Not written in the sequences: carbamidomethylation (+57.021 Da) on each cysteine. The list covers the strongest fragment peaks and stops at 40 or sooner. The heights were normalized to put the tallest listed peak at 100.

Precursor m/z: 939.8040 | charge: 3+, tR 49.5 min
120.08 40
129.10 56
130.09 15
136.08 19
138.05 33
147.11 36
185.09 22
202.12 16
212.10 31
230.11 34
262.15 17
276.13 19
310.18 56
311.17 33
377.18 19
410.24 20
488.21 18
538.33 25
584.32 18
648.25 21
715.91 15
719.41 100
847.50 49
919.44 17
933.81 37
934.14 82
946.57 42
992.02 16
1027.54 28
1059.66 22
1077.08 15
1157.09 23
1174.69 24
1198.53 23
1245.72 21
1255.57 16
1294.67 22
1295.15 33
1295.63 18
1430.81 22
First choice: QTFQCVATHAAGN(+0.98)GQADIVKPNVVYK (prob. 0.95)
Modified residues: deamidation on N13
Formula: C123H193N35O39S
Calculated mass: 2816.3916 Da
Precursor mass error: -0.5 ppm
Bonds covered: 15 of 25
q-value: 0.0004
Species: Dicentrarchus labrax
Peak identities: imm. F 120.08, y1-H2O 129.10, y1-NH3 130.09, imm. Y 136.08, y1 147.11, a2 202.12, b2-H2O 212.10, b2 230.11, internal FQ 276.13, y2 310.18, internal PNV 311.17, b3 377.18, internal PNVV 410.24, b4-NH3 488.21, b5-NH3 648.25, y13++ 715.91, y6 719.41, y7 847.50, precursor-H2O+++ 933.81, precursor-NH3+++ 934.14, y8 946.57, y19++ 992.02, y20++ 1027.54, y9 1059.66, y21++ 1077.08, y22++ 1157.09, y10 1174.69, b11-NH3 1198.53, y11 1245.72, b12-NH3 1255.57, y24++ 1294.67, y13 1430.81

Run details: The material is from Dicentrarchus labrax. The sample: material: blood serum. The sample was digested using trypsin. The instrument used was Orbitrap Exploris 480.